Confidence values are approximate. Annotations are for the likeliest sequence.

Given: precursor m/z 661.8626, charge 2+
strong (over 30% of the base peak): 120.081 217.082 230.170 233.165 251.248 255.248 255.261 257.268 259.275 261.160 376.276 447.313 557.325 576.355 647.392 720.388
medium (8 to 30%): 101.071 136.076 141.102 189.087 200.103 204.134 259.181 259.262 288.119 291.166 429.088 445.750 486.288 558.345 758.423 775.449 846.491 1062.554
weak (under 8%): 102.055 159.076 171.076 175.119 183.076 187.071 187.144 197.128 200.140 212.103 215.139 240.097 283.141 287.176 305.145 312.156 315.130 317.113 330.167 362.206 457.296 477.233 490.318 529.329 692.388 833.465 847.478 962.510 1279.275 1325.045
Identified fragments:
  120.081 imm F
  233.165 a2+
  647.392 y4+
  447.313 y2+
  230.170 tag ion
  576.355 y3+
  217.082 int TD
  376.276 y1+
  261.160 b2+
  775.449 y5+
  288.119 int TDA
  758.423 y5-NH3+
  200.103 int AQ
  846.491 y6+
  101.071 imm Q
  189.087 int TD-CO
  1062.554 y8+
  558.345 y3-H2O+
  330.167 int LTD
  315.130 int DAQ
  187.071 int DA
  362.206 b3+
  102.055 imm E
  159.076 int DA-CO
  312.156 int LTD-H2O
  215.139 int LT
  197.128 int LT-H2O
  477.233 b4+
  187.144 int LT-CO
Best match: FLTDAQAEAK[+229.1629]
Assignment confidence: firm
Modifications: a TMT 6/10/11-plex tag on K10
Elemental formula: C56[13C]4H96N13[15N]O19
Cleavages seen: 8 of 9
Neutral mass: 1321.711 Da

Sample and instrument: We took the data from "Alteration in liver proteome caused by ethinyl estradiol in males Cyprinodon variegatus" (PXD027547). The sample analysed here came from Cyprinodon variegatus. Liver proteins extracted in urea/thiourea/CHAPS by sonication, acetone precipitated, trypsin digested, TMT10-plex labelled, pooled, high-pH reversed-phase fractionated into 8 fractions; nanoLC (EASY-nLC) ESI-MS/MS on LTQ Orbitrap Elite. Conditions of this sample: run type: fraction series; material: liver; sex: male; TMT mix: 5 ethinyl estradiol 100 ng/L pools and 5 solvent control (DMSO) pools; time: 7 days exposure. Protein digestion was performed with trypsin. Mass spectrometer: LTQ Orbitrap Elite.